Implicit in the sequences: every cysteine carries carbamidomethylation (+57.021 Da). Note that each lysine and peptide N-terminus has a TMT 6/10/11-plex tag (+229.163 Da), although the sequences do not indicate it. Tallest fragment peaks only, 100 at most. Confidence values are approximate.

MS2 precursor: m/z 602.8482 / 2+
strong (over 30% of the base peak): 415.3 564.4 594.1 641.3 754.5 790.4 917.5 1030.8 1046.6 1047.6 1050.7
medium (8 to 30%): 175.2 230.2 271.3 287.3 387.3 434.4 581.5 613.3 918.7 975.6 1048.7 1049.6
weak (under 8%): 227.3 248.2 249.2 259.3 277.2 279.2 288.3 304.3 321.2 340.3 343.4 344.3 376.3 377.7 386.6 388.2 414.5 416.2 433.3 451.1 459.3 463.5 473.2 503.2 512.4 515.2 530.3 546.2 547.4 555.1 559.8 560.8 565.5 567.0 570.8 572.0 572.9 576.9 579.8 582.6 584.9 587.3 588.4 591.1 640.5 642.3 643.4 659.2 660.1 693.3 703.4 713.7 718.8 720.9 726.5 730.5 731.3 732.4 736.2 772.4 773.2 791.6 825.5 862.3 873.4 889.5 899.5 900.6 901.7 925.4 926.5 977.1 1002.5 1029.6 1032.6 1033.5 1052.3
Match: GQPELYLR (99%)
Chemical formula: C52[13C]4H90N13[15N]O15; Mass error: +0.3 ppm; Explained intensity: 64%; Backbone bonds with an ion: 7 of 7; From protein: EGF-like domain-containing protein (PAPYR_5068, A0ABQ8UMT4); Protein positions: 346-353; Species: Paratrimastix pyriformis
Peak annotations: 175.2 is y1; 271.3 is y2-NH3; 287.3 is b1; 387.3 is a2; 415.3 is b2; 416.2 is b2 iso1; 433.3 is y3-H2O; 434.4 is y3-NH3; 512.4 is b3; 547.4 is y4-NH3; 564.4 is y4; 565.5 is y4 iso1; 594.1 is prec-H2O^2+; 613.3 is a4; 641.3 is b4; 642.3 is b4 iso1; 693.3 is y5; 726.5 is a5; 754.5 is b5; 790.4 is y6; 791.6 is y6 iso1; 889.5 is a6; 917.5 is b6; 1030.8 is b7

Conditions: Organism of origin: Paratrimastix pyriformis. The study maps the subcellular proteome of the free-living anaerobic flagellate Paratrimastix pyriformis, which has reduced mitochondria, using LOPIT. Differential centrifugation fractions were TMT-labelled, pooled into one multiplex and split into high-pH reversed-phase fractions, to assign proteins to organelles including those of one-carbon folate metabolism. The sample: material: cells; tmt channels: differential centrifugation subcellular fractions (LOPIT). For digestion, trypsin was used. Acquisition details: instrument Orbitrap Fusion, fragmentation CID. Fragment tolerance: 0.5 m/z.